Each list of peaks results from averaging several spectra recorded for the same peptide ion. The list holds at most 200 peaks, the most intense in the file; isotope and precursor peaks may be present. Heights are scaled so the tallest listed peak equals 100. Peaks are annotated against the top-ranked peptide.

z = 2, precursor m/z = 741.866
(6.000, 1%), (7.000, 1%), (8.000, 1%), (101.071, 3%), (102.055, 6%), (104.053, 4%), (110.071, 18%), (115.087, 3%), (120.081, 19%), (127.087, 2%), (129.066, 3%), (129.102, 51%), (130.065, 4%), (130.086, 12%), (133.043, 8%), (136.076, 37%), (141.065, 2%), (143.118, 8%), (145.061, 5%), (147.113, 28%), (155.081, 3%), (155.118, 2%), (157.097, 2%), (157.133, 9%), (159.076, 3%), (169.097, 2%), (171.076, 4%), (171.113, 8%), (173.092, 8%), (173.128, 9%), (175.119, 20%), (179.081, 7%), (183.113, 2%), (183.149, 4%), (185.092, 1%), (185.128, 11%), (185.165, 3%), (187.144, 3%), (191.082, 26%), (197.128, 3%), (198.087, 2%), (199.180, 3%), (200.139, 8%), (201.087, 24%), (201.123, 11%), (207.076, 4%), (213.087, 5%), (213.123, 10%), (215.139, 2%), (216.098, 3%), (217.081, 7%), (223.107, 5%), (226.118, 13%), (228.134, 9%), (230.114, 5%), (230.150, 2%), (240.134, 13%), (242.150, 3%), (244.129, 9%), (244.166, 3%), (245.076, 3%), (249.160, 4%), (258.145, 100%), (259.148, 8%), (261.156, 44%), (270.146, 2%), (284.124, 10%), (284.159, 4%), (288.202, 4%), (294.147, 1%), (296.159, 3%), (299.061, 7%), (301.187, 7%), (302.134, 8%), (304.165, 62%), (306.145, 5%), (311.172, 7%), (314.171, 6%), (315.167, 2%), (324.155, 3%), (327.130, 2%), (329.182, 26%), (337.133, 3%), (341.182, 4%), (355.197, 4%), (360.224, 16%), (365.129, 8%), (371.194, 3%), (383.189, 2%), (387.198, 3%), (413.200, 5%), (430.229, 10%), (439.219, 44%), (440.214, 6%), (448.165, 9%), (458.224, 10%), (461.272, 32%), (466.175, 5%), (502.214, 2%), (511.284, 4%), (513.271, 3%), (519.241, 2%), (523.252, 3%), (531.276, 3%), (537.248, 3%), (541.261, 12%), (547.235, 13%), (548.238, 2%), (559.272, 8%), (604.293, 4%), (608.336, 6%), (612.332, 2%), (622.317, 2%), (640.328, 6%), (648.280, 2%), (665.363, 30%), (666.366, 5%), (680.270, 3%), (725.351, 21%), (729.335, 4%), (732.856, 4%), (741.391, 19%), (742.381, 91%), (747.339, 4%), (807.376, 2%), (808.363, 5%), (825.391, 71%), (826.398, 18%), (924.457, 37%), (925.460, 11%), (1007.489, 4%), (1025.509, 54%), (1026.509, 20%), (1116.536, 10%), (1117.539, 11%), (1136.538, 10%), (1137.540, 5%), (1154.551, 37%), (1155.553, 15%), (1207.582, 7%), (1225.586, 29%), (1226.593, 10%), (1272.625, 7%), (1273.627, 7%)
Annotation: y1 = 147.113; y2 = 261.156; y3 = 360.224; y4 = 461.272; y5 = 608.336; y6 = 665.363; y7 = 825.391; y7^2 = 413.200; y8 = 924.457; y9 = 1025.509; y10 = 1154.551; y11 = 1225.586; b2 = 145.061; b3 = 258.145; b4 = 329.182; b5 = 458.224; b6 = 559.272; y1-H2O = 129.102; y1-NH3 = 130.086; y2-NH3 = 244.129; y7-H2O = 807.376; y7-NH3 = 808.363; y9-H2O = 1007.489; y10-H2O = 1136.538; y11-H2O = 1207.582; y11-H2O^2 = 604.293; b3-H2O = 240.134; b4-H2O = 311.172; b5-H2O = 440.214; b6-H2O = 541.261; b7-H2O = 640.328; a3 = 230.150; a4 = 301.187; a5 = 430.229; a6 = 531.276; p-H2O^2 = 732.856; internal-GL-CO = 143.118; internal-LA-CO = 157.133; internal-GL = 171.113; internal-AE-CO = 173.092; internal-TV-CO = 173.128; internal-TV-H2O = 183.113; internal-LA = 185.128; internal-AE = 201.087; internal-TV = 201.123; internal-GLA = 242.150; internal-AET-H2O = 284.124; internal-LAE-H2O = 296.159; internal-AET = 302.134; internal-GFT = 306.145; internal-LAE = 314.171; internal-TVN = 315.167; internal-C(cam)GF = 365.129; internal-GLAE = 371.194; internal-C(cam)GFT = 466.175; immonium E = 102.055; immonium F = 120.081; immonium C(cam) = 133.043; b3 13C = 259.148; y6 13C = 666.366; y7 13C = 826.398; y8 13C = 925.460; y9 13C = 1026.509; y10-H2O 13C = 1137.540; y10 13C = 1155.553; y11 13C = 1226.593
Proposed sequence: SGLAETVC(cam)GFTVNK, probability 0.99
Mods: carbamidomethylation on C8; Molecular formula: C63H103N17O22S; Monoisotopic mass: 1481.7184 Da; Protein: Acetyl-CoA acetyltransferase (atoB, P76461); Residues: 73-86; Taxon: Escherichia coli; Stretches of unproven order: S1-G2

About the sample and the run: Source species: Escherichia coli. Frag. method: HCD.